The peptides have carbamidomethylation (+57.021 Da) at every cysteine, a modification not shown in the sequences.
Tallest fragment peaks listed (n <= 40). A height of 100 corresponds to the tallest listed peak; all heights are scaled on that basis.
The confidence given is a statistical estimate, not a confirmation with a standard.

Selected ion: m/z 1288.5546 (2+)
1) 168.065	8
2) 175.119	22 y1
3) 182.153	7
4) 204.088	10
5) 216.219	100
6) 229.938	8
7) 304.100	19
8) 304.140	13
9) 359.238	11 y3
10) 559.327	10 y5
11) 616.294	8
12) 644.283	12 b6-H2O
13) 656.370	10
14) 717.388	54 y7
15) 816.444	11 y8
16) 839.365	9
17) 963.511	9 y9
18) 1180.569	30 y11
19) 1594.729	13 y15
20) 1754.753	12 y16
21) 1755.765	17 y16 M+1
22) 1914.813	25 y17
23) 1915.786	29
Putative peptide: CFGPSICCGDELGCFVGTAEALR
Est. probability: 90%
Formula: C107H166N30O36S4 | Precursor mass error: -0.7 ppm | Explained intensity: 51% | Bonds covered: 10 of 22

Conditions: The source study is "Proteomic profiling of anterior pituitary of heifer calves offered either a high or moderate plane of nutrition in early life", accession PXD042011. The sample was sourced from Bos taurus. Sample conditions: material: anterior pituitary; time: 21 weeks of age. The sample was digested using trypsin. These are HCD spectra acquired on Q Exactive HF.